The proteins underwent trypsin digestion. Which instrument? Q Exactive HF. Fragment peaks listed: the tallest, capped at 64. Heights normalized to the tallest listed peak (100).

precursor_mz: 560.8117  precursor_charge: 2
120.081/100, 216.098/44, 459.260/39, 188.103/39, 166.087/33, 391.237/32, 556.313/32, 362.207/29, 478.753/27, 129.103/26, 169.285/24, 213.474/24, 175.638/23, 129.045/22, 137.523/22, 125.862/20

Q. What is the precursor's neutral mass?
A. Result 1119.609 Da; calc: (m/z − 1.00728) × 2.

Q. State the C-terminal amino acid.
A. Phenylalanine, i.e. F.

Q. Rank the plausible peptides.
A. NTVIHPPPVF [99%]

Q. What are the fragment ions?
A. imm(F) (120.081) | y1 (166.087) | a2 (188.103) | b2 (216.098) | y3 (362.207) | y4 (459.260) | y5 (556.313)

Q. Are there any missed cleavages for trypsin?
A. None.

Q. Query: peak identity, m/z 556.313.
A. The signal at m/z 556.313 corresponds to y5, namely the last 5 residues (PPPVF), charge 1+.